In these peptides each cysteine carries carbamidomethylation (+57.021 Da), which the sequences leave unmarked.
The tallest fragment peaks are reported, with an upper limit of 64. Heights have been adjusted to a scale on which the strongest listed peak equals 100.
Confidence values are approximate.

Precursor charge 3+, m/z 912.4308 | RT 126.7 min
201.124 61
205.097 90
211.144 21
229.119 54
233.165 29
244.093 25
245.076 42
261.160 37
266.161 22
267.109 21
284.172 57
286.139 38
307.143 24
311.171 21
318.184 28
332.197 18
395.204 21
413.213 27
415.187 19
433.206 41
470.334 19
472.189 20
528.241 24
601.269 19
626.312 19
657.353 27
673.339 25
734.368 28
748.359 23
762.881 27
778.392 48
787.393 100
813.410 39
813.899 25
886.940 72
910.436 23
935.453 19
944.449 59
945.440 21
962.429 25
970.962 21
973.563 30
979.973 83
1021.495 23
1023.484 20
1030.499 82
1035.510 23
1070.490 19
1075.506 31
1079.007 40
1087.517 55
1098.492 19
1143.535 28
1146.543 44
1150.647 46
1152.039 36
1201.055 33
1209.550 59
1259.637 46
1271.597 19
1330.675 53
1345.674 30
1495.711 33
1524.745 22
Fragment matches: 284.172 -> y2, 413.213 -> y3, 528.241 -> y4, 962.429 -> y7, 1075.506 -> y8, 1146.543 -> y9, 1259.637 -> y10, 1330.675 -> y11, 734.368 -> y12²⁺, 1524.745 -> y13, 762.881 -> y13²⁺, 813.410 -> y14²⁺, 886.940 -> y15²⁺, 944.449 -> y16²⁺, 979.973 -> y17²⁺, 1030.499 -> y18²⁺, 1087.517 -> y19²⁺, 1152.039 -> y20²⁺, 1209.550 -> y21²⁺, 205.097 -> b2, 318.184 -> b3, 433.206 -> b4, 266.161 -> y2-H2O, 395.204 -> y3-H2O, 935.453 -> y16-H2O²⁺, 970.962 -> y17-H2O²⁺, 1021.495 -> y18-H2O²⁺, 1079.007 -> y19-NH3²⁺, 1143.535 -> y20-NH3²⁺, 1201.055 -> y21-NH3²⁺, 201.124 -> int. LD-CO, 229.119 -> int. LD, 244.093 -> int. EN, 245.076 -> int. DE, 267.109 -> int. EH, 286.139 -> int. GLD
Sequence: FGLDENTADFTGHALALYRDDEHK
Conf.: confident, 99%
Mods: none
Calculated monoisotopic mass: 2734.2623 Da
Precursor mass error: +3.0 ppm
Intensity explained: 66%
Protein: Rab GDP dissociation inhibitor (gdi-1, Q2V4S2)
Residues: 176-199
Protein's organism: Caenorhabditis elegans
Observed mass: 2734.271 Da
Residues whose order the peaks leave open: F1-G2, Y18-D20, H23-K24

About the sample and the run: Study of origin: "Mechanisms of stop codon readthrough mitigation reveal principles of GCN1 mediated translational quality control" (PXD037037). Species in the dataset: Caenorhabditis elegans and Homo sapiens. The sample was digested using trypsin. Instrument and fragmentation method: Q Exactive HF, HCD.